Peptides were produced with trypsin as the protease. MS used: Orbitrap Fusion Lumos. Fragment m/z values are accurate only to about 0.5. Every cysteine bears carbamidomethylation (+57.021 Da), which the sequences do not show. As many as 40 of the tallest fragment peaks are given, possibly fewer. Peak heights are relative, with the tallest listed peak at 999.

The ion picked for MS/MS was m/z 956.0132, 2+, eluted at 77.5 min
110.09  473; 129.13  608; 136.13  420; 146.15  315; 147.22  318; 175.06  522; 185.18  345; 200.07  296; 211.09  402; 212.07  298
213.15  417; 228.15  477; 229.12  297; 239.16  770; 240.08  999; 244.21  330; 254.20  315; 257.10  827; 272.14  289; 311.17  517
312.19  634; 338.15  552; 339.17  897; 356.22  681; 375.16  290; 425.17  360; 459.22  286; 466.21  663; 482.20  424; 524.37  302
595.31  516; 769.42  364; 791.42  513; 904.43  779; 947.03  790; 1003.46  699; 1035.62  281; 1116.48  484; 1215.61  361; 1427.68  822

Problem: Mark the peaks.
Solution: y(1) (175.06); y(7) (791.42); y(8) (904.43); y(9) (1003.46); y(10) (1116.48); y(11) (1215.61); y(13) (1427.68); b(2) (257.10); b(3) (356.22); b(2)-H2O (239.16); b(2)-NH3 (240.08); b(3)-H2O (338.15); b(3)-NH3 (339.17); b(4)-H2O (466.21); precursor-H2O++ (947.03)

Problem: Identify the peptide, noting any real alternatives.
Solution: QQVQPDVLVICNALASR (confidence 0.99)